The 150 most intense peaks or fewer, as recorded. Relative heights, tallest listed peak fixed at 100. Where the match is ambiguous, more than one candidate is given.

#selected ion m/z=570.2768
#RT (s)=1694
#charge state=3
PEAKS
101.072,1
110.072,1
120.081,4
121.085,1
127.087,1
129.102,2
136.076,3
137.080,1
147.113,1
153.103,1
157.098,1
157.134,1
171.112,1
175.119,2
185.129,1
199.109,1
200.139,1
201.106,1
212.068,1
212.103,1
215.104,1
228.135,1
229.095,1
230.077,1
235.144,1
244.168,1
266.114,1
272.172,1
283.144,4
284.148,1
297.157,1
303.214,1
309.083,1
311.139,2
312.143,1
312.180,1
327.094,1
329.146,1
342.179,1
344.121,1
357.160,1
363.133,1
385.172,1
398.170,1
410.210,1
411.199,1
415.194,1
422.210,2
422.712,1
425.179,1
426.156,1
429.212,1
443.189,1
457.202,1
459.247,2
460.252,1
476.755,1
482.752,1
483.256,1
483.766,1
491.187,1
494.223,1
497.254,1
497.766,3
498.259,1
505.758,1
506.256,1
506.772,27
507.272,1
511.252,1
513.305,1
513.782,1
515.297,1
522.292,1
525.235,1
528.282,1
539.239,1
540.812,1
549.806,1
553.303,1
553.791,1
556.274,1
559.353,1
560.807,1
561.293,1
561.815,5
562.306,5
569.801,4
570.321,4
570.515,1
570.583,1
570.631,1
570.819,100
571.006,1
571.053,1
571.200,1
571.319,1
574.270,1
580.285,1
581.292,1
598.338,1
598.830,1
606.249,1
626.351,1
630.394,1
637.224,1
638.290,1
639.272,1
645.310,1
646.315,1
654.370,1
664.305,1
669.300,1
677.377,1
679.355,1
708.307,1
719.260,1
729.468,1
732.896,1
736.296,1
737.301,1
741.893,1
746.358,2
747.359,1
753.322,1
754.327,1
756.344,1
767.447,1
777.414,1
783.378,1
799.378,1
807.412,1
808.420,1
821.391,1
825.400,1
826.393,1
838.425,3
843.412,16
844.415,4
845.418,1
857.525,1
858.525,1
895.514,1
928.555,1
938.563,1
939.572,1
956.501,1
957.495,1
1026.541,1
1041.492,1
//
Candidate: FYVDNNIPTADFHR [almost certain, 99%]
Mods: none; Calculated monoisotopic mass: 1707.8005 Da; Precursor error: +4.7 ppm; Source protein: N5-carboxyaminoimidazole ribonucleotide synthase (purK, F0REF8); Location: 113-126; Species: Cellulophaga lytica; Neutral mass: 1707.809 Da; Cleavage: one end was not made by the enzyme; Order not shown by the fragments: F1-Y2
Identified fragments: 843.412 y7, 844.415 y7 M+1, 283.144 a2, 120.081 imm. F, 136.076 imm. Y, 422.210 y7²⁺, 746.358 y6, 311.139 b2, 459.247 y3, 175.119 y1, 825.400 y7-H2O, 753.322 b6, 645.310 y5, 443.189 int VDNN, 344.121 int DNN, 736.296 b6-NH3, 574.270 y4, 422.712 y7²⁺ M+1, 639.272 b5, 845.418 y7 M+2, 747.359 y6 M+1, 284.148 a2 M+1, 457.202 int DNNI, 956.501 y8, 410.210 b3, 646.315 y5 M+1, 754.327 b6 M+1, 460.252 y3 M+1, 329.146 int VDN, 525.235 b4, 669.300 int PTADFH, 737.301 b6-NH3 M+1, 110.072 imm. H, 121.085 imm. F M+1, 342.179 int NNI, 312.180 y2, 385.172 int PTAD, 137.080 imm. Y M+1, 312.143 b2 M+1

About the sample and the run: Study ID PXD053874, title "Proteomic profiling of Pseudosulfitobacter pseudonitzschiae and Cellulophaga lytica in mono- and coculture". Organisms in this study: Cellulophaga lytica and Pseudosulfitobacter pseudonitzschiae. Conditions of this sample: material: cells from agar colonies; medium: RMAR agar (1.2% agar). Proteolytic enzyme: trypsin. Instrument: Orbitrap Exploris 480, HCD.